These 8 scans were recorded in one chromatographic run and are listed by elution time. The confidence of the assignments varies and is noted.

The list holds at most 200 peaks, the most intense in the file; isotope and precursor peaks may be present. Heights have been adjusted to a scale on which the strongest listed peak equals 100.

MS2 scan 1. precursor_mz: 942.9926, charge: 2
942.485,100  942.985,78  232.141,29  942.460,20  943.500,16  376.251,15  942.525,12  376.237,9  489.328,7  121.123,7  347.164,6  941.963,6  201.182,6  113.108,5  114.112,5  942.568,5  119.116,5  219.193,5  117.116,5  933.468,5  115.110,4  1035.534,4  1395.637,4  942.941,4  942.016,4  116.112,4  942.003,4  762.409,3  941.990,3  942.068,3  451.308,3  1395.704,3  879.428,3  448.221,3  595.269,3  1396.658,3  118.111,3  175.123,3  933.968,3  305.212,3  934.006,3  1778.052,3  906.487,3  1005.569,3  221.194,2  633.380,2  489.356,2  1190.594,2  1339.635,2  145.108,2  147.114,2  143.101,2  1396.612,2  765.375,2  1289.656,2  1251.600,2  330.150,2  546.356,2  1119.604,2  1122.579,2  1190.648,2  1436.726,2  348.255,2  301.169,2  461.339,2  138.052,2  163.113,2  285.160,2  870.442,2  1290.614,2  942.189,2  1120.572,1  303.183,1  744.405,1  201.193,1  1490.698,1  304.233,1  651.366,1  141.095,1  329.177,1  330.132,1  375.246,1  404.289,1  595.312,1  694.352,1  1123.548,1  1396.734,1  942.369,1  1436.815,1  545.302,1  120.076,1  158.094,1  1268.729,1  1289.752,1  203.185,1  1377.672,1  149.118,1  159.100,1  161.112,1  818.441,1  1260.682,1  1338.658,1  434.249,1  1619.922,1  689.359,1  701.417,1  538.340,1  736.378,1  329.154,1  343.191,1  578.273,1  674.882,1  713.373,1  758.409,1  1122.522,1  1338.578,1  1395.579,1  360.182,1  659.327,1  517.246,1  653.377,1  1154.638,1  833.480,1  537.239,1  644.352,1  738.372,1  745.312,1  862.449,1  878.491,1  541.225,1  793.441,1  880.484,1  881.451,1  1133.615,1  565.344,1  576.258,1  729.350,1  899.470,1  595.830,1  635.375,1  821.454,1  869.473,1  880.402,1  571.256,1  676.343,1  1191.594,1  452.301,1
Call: (itraq8)-ALGSESGVNAVFTN(deam)GR as its M+1 isotope [fairly high]
Theoretical neutral mass: 1882.9692 Da
Assignments:
- 113.11: reporter ion
- 114.11: reporter ion
- 115.11: reporter ion
- 116.11: reporter ion
- 117.12: reporter ion
- 118.11: reporter ion
- 119.12: reporter ion
- 121.12: reporter ion
- 158.09: y1-NH3
- 175.12: y1
- 232.14: y2
- 285.16: VNA internal
- 305.21: whole tag
- 329.15: y3-H2O
- 330.15: y3-NH3
- 347.16: y3
- 348.26: a1
- 376.25: b1
- 448.22: y4
- 461.34: a2
- 489.33: b2
- 546.36: b3
- 578.27: y5-NH3
- 595.27: y5
- 633.38: b4
- 676.34: y6-H2O
- 694.35: y6
- 744.41: b5-H2O
- 762.41: b5
- 765.38: y7
- 878.49: a7
- 879.43: y8
- 906.49: b7
- 933.47: parent-H2O(2+)
- 933.97: parent-H2O(2+) 13C
- 934.01: parent-NH3(2+)
- 942.49: parent(2+)
- 1005.57: b8
- 1035.53: y10
- 1119.60: b9
- 1122.58: y11
- 1190.65: b10
- 1251.60: y12
- 1289.66: b11
- 1338.66: y13
- 1377.67: y14-H2O
- 1395.64: y14
- 1396.66: y14 13C
- 1436.73: b12
- 1490.70: y15-H2O

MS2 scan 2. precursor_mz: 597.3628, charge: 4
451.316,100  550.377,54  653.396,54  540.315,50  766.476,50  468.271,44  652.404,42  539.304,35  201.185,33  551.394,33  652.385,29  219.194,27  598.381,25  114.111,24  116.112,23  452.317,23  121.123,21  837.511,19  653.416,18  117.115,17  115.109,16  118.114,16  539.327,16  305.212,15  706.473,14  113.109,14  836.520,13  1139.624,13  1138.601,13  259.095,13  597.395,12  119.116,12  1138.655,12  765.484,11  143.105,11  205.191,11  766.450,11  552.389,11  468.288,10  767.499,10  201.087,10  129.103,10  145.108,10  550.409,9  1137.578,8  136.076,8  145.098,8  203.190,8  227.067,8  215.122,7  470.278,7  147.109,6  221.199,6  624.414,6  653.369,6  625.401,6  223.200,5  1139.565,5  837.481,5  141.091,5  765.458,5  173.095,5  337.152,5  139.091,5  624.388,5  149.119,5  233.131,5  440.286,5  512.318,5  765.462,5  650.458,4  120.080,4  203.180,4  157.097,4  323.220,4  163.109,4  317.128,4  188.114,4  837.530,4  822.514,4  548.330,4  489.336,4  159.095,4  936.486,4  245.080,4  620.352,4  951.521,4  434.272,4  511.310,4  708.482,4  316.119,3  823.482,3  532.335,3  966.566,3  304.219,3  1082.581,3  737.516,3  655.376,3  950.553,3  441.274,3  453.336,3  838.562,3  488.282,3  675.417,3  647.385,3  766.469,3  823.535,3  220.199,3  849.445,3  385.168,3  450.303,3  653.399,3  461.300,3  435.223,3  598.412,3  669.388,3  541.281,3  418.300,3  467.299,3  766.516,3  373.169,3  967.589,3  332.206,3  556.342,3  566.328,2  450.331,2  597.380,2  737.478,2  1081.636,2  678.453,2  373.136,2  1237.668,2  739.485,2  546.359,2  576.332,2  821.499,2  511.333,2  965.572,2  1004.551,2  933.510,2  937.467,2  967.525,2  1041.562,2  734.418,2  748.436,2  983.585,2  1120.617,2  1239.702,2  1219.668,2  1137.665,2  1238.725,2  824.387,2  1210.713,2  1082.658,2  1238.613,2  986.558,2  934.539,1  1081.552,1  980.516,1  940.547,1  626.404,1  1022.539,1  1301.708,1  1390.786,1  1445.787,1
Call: (itraq8)-LSFAVSLGLLPVTLSMK(itraq8) as its M+2 isotope [very low]; alternatively (itraq8)-ILAGK(itraq8)RDAELGTTK(itraq8) as its M+1 isotope [very low]
Assignments under the best match:
- 113.11: reporter ion
- 114.11: reporter ion
- 115.11: reporter ion
- 116.11: reporter ion
- 117.12: reporter ion
- 118.11: reporter ion
- 119.12: reporter ion
- 305.21: whole tag
- 418.30: b1
- 451.32: y1
- 452.32: y1 13C
- 540.32: y7(2+)
- 624.41: a3
- 652.39: y3-NH3
- 652.40: b3
- 653.40: b3 13C
- 653.40: b3 13C
- 653.42: y9(2+)
- 669.39: y3
- 765.46: y4-NH3
- 766.45: y4-NH3 13C
- 822.51: b5
- 940.55: y15(2+)
- 965.57: y6-NH3
- 966.57: y6-NH3 13C

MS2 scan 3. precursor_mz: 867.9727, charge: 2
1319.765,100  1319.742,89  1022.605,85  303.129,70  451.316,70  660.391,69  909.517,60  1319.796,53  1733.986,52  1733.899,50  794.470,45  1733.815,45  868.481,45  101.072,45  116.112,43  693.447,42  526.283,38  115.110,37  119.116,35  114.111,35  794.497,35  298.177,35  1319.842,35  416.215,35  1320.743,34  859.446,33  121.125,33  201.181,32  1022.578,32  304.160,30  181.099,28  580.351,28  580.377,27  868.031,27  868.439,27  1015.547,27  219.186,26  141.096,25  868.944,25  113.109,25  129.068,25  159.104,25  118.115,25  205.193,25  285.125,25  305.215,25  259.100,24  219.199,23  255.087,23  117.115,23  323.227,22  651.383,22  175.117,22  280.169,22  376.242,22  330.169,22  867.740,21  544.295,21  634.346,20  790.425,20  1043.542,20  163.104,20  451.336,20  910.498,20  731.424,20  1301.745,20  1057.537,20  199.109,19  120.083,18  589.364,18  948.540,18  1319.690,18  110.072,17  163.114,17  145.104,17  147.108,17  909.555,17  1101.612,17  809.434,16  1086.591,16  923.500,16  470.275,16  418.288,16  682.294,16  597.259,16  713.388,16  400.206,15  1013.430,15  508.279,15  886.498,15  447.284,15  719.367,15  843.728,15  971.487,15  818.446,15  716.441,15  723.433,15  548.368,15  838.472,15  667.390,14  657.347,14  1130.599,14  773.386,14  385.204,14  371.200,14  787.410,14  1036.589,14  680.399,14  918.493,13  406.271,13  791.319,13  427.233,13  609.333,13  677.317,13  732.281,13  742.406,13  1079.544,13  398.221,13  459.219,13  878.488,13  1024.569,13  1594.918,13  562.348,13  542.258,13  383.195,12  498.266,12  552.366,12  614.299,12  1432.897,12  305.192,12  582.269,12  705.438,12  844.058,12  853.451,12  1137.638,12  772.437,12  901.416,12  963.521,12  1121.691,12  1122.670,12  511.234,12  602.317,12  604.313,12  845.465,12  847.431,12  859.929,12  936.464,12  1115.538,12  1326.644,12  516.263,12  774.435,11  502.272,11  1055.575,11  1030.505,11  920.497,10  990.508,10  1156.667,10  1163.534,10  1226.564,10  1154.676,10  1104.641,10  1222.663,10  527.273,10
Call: SSQLPTVLDTLEK(itraq8) [high]
Theoretical neutral mass: 1733.9718 Da
Assignments:
- 101.07: Q immonium
- 113.11: reporter ion
- 114.11: reporter ion
- 115.11: reporter ion
- 116.11: reporter ion
- 117.12: reporter ion
- 118.12: reporter ion
- 119.12: reporter ion
- 280.17: PTV-H2O internal
- 285.13: b3-H2O
- 298.18: PTV internal
- 303.13: b3
- 305.22: whole tag
- 330.17: LDT internal
- 416.22: b4
- 451.32: y1
- 526.28: PTVLD internal
- 562.35: y2-H2O
- 580.35: y2
- 614.30: b6
- 651.38: y9-H2O(2+)
- 660.39: y9(2+)
- 693.45: y3
- 713.39: b7
- 772.44: y11-NH3(2+)
- 794.50: y4
- 809.43: b8-NH3
- 909.52: y5
- 923.50: b9-H2O
- 1022.61: y6
- 1104.64: y7-NH3
- 1121.69: y7
- 1137.64: b11-H2O
- 1301.75: y9-H2O
- 1319.77: y9

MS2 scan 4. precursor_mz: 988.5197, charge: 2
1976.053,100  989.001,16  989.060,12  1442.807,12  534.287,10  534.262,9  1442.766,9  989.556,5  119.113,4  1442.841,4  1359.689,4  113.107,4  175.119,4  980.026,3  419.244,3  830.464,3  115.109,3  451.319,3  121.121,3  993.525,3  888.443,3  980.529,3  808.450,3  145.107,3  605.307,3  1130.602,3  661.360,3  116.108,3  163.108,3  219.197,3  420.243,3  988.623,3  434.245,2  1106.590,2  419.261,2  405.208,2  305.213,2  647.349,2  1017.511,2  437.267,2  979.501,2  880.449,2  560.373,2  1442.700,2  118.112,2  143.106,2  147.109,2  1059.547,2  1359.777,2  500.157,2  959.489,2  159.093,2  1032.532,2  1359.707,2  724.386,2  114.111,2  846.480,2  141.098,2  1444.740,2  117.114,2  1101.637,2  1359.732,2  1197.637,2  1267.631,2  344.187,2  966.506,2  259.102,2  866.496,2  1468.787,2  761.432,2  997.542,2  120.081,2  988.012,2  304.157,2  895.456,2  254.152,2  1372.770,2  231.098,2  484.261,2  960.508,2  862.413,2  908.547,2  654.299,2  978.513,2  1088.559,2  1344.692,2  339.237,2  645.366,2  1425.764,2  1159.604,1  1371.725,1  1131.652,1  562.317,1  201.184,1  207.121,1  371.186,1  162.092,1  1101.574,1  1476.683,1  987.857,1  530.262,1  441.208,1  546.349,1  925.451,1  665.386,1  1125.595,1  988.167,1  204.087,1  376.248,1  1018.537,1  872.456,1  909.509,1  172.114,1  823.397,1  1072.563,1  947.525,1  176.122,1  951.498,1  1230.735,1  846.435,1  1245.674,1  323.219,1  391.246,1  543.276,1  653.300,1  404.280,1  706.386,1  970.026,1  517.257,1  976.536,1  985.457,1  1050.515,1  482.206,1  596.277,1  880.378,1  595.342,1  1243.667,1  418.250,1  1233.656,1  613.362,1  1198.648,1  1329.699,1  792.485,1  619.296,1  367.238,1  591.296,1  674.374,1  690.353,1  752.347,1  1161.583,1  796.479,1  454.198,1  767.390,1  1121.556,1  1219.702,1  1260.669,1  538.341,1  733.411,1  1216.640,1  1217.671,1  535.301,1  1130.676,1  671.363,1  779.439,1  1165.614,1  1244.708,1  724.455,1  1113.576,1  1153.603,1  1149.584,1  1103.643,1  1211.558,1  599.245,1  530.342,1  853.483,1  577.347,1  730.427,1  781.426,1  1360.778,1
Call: (itraq8)-NN(deam)AQILEQLLETER [fairly high]; alternatively (itraq8)-N(deam)NAQILEQLLETER [very low]
Theoretical neutral mass: 1975.0529 Da
Assignments under the best match:
- 113.11: reporter ion
- 114.11: reporter ion
- 115.11: reporter ion
- 116.11: reporter ion
- 117.11: reporter ion
- 118.11: reporter ion
- 119.11: reporter ion
- 121.12: reporter ion
- 175.12: y1
- 304.16: y2
- 305.21: whole tag
- 371.19: LEQ internal
- 391.25: a1
- 405.21: y3
- 419.26: b1
- 517.26: b2-NH3
- 534.26: y4
- 534.29: b2
- 605.31: b3
- 613.36: y10-H2O(2+)
- 647.35: y5
- 846.48: b5
- 888.44: y7
- 979.50: parent-H2O(2+)
- 980.03: parent-NH3(2+)
- 980.53: parent-NH3(2+) 13C
- 1017.51: y8
- 1088.56: b7
- 1113.58: y9-NH3
- 1130.60: y9
- 1216.64: b8
- 1243.67: y10
- 1329.70: b9
- 1371.73: y11
- 1425.76: b10-NH3
- 1442.77: y12
- 1442.81: b10
- 1976.05: parent

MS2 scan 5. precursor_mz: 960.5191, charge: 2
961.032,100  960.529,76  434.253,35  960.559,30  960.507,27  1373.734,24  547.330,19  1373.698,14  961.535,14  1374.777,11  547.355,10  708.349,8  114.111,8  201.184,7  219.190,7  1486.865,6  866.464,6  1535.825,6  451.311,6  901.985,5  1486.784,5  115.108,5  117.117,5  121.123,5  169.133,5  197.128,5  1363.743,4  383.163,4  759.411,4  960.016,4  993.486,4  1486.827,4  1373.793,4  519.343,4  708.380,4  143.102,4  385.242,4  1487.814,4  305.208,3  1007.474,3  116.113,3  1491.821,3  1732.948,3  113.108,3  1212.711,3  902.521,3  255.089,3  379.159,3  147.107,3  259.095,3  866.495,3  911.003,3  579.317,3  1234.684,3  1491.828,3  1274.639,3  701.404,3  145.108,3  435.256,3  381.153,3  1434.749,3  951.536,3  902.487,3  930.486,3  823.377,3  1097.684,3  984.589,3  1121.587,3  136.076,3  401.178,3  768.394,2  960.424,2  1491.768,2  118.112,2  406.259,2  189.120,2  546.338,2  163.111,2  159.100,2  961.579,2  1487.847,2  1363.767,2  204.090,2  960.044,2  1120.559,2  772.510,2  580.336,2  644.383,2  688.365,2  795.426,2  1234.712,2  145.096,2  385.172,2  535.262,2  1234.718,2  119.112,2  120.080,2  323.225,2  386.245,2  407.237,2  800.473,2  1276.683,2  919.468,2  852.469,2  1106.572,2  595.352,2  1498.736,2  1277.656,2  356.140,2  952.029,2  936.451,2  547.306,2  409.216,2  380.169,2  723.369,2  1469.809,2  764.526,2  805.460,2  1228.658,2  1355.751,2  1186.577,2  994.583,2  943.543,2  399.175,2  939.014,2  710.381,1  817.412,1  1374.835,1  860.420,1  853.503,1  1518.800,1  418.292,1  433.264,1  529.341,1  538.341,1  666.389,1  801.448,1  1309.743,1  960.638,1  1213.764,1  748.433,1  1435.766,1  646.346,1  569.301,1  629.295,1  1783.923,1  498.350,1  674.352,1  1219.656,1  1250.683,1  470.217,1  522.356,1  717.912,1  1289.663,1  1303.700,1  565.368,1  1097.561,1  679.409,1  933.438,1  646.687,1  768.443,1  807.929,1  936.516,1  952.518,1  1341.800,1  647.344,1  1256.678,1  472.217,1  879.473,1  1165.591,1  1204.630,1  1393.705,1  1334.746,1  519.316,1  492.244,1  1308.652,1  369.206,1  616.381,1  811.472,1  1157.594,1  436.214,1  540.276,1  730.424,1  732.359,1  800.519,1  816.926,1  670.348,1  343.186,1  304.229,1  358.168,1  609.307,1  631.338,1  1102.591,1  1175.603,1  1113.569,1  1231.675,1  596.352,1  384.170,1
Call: (itraq8)-ELPGVLALDEATPVAV with a sodium ion in place of a proton (+21.982 Da) (unlocalised) [fairly high]
Assignments:
- 113.11: reporter ion
- 114.11: reporter ion
- 115.11: reporter ion
- 116.11: reporter ion
- 117.12: reporter ion
- 118.11: reporter ion
- 119.11: reporter ion
- 189.12: y2
- 305.21: whole tag
- 369.21: ATPV internal
- 385.24: y4
- 386.25: y4 13C
- 406.26: a1
- 434.25: b1
- 435.26: b1 13C
- 519.34: a2
- 529.34: b2-H2O
- 547.33: b2
- 616.38: a3
- 644.38: b3
- 701.40: b4
- 708.35: y7
- 800.47: b5
- 823.38: y8
- 936.45: y9
- 951.54: parent-H2O(2+)
- 952.03: parent-H2O(2+) 13C
- 952.52: parent-H2O(2+) 13C2
- 960.53: parent(2+)
- 961.03: parent(2+) 13C
- 961.54: parent(2+) 13C2
- 984.59: b7
- 1007.47: y10
- 1097.68: b8
- 1102.59: y11-H2O
- 1120.56: y11
- 1212.71: b9
- 1219.66: y12
- 1276.68: y13
- 1355.75: y14-H2O
- 1363.74: b10
- 1373.73: y14
- 1434.75: b11
- 1435.77: b11 13C
- 1486.83: y15
- 1487.81: y15 13C
- 1487.85: y15 13C
- 1535.83: b12

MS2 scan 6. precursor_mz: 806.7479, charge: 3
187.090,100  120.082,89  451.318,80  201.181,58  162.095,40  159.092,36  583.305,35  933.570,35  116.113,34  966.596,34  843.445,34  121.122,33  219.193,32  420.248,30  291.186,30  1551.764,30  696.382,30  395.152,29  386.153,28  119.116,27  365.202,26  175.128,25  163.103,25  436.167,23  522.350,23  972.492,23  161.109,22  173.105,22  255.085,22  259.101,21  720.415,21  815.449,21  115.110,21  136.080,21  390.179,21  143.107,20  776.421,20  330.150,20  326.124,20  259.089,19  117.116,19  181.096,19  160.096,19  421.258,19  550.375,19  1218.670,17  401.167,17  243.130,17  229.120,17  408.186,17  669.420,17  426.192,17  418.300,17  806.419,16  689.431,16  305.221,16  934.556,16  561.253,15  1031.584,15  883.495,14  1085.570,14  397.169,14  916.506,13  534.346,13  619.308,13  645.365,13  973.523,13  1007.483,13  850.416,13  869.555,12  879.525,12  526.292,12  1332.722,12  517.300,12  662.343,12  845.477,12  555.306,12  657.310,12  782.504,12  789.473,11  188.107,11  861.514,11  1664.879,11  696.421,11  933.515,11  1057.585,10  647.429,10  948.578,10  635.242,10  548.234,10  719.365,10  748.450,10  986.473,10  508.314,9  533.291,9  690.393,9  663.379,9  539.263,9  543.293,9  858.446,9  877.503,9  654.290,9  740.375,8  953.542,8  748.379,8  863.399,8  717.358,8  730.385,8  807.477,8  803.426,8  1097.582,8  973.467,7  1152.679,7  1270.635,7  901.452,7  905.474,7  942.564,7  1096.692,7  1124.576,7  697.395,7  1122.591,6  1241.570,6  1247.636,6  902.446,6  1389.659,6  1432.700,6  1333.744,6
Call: (itraq8)-DYIFELGENVGQTIIFVR as its M+1 isotope [medium]; alternatively (itraq8)-DYIFELGEN(deam)VGQTIIFVR [very low]; alternatively (itraq8)-DYIFELGENVGQ(deam)TIIFVR [very low]
Assignments under the best match:
- 115.11: reporter ion
- 116.11: reporter ion
- 117.12: reporter ion
- 119.12: reporter ion
- 121.12: reporter ion
- 420.25: b1
- 421.26: y3
- 508.31: y9-NH3(2+)
- 517.30: y4-NH3
- 534.35: y4
- 555.31: a2
- 583.31: b2
- 647.43: y5
- 696.38: b3
- 697.40: b3 13C
- 748.45: y6
- 815.45: a4
- 843.45: b4
- 916.51: y8-NH3
- 933.57: y8
- 972.49: b5
- 1057.59: a6
- 1085.57: b6
- 1124.58: b7-H2O
- 1332.72: y12
- 1333.74: y12 13C

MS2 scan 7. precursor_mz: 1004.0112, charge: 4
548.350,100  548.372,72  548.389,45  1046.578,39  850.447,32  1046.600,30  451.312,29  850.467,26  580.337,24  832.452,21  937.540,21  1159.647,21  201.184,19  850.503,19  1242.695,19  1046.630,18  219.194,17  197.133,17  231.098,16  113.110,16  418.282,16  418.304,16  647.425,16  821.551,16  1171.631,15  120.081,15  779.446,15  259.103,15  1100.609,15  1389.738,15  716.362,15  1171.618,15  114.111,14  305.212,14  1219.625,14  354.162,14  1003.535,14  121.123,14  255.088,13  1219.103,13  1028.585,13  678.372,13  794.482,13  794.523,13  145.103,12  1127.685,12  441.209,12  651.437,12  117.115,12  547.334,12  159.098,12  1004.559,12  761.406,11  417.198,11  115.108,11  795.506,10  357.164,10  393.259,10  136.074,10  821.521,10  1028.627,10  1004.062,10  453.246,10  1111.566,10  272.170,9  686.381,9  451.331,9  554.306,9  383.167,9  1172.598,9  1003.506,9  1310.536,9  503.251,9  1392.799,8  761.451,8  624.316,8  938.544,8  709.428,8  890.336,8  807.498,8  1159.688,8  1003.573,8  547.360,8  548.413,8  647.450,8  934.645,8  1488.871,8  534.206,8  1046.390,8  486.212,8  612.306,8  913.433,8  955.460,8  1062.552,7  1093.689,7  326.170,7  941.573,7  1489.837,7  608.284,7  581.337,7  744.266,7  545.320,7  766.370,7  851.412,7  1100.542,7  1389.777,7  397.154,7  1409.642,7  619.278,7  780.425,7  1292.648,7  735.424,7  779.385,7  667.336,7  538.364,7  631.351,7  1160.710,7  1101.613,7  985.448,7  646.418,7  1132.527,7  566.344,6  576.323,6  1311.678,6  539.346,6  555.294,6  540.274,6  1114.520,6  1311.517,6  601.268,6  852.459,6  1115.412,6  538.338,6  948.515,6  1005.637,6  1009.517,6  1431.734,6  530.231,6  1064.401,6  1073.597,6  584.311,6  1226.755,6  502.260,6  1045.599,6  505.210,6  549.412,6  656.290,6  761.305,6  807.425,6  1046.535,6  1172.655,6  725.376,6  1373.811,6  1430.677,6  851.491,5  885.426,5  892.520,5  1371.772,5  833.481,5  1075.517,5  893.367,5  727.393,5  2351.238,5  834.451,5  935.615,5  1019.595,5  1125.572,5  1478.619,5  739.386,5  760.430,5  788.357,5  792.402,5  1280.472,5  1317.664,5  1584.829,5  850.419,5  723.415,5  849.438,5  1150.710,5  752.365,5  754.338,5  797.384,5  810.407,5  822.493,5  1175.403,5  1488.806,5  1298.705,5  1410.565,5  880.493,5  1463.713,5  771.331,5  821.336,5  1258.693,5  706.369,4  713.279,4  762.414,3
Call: (itraq8)-IEMTAPVITEVSPSDGPFC(cam)ESSFVVSFFVPK(itraq8) as its M+1 isotope [high]
Theoretical neutral mass: 4011.0511 Da
Assignments:
- 113.11: reporter ion
- 114.11: reporter ion
- 115.11: reporter ion
- 117.12: reporter ion
- 305.21: whole tag
- 417.20: TEVS internal
- 418.30: b1
- 451.31: y1
- 534.21: PFC(cam)E internal
- 547.33: b2
- 548.37: y2
- 601.27: PSDGPF internal
- 647.45: y3
- 678.37: b3
- 761.41: b4-H2O
- 762.41: b4-H2O 13C
- 779.45: b4
- 794.52: y4
- 832.45: b5-H2O
- 850.47: b5
- 941.57: y5
- 1028.59: b7-H2O
- 1028.63: y6
- 1046.58: b7
- 1127.69: y7
- 1159.69: b8
- 1160.71: b8 13C
- 1219.10: y19(2+)
- 1219.63: y19(2+) 13C
- 1226.76: y8
- 1242.70: b9-H2O
- 1371.77: b10-H2O
- 1373.81: y9
- 1389.78: b10
- 1488.87: b11

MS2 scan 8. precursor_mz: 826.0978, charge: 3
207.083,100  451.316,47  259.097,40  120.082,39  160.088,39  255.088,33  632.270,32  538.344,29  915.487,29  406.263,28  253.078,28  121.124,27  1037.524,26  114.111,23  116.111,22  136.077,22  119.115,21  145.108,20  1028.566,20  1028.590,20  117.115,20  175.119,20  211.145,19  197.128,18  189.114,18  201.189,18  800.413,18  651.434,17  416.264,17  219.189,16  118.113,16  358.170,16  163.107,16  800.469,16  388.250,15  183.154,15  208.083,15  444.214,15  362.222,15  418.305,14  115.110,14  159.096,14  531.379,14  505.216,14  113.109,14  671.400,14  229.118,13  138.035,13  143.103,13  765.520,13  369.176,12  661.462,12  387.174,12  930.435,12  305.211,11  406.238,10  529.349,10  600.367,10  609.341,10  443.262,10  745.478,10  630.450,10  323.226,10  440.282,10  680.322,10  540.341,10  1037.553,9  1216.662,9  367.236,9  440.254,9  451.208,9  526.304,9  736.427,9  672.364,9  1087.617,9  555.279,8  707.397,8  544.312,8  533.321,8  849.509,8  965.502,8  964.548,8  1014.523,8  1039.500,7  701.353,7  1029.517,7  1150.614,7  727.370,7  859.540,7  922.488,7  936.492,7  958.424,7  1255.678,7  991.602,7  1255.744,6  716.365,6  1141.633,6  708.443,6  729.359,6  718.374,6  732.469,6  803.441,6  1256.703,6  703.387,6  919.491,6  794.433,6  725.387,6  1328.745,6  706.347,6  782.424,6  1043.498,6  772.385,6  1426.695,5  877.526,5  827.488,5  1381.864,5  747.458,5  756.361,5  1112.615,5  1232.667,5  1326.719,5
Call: (itraq8)-TPGFSGADLANLLN(deam)EAAILAGR [high]
Theoretical neutral mass: 2475.3276 Da
Species: Arachis hypogaea
Assignments:
- 113.11: reporter ion
- 114.11: reporter ion
- 115.11: reporter ion
- 116.11: reporter ion
- 117.12: reporter ion
- 118.11: reporter ion
- 119.12: reporter ion
- 175.12: y1
- 305.21: whole tag
- 406.26: b1
- 416.26: y4
- 529.35: y5
- 600.37: y6
- 671.40: y7
- 707.40: b4
- 782.42: y8-H2O
- 794.43: b5
- 800.47: y8
- 915.49: y9
- 922.49: b7
- 1028.57: y10
- 1037.52: b8
- 1141.63: y11
- 1150.61: b9
- 1255.68: y12
- 1326.72: y13

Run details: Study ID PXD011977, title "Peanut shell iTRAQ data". This sample is of Arachis hypogaea origin. Experimental condition: run type: fraction series; material: shell; extract: high-pH reversed-phase peptide fraction; itraq channels: mixed treatment conditions. Enzymatic digestion was performed using trypsin. Data acquired on TripleTOF 5600.